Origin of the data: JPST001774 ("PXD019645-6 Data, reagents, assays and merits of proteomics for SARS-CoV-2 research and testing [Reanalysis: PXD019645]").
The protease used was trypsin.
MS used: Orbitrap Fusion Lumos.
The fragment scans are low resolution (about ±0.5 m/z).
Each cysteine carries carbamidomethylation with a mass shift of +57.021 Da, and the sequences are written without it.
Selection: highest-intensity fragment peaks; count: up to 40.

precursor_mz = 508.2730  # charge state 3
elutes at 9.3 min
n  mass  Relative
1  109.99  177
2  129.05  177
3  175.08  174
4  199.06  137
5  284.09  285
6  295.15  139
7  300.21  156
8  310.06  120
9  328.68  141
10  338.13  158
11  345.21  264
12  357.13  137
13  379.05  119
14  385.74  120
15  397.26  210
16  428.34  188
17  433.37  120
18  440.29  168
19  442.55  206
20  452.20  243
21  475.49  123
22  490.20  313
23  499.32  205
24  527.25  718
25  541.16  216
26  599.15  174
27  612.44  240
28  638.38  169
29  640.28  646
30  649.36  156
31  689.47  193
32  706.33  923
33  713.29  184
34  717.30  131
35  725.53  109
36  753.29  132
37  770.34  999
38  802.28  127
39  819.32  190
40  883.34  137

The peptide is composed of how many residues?
Number of residues: 13.

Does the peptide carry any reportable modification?
Yes (oxidation on M10).

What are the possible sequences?
DKVALLIGNM(ox)NYR 99%

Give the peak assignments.
175.08 y1, 300.21 y4++, 338.13 y2, 357.13 y5++, 385.74 y6++, 452.20 y3, 527.25 b5, 599.15 y4, 640.28 y11++ or b6, 713.29 y5, 770.34 y6, 883.34 y7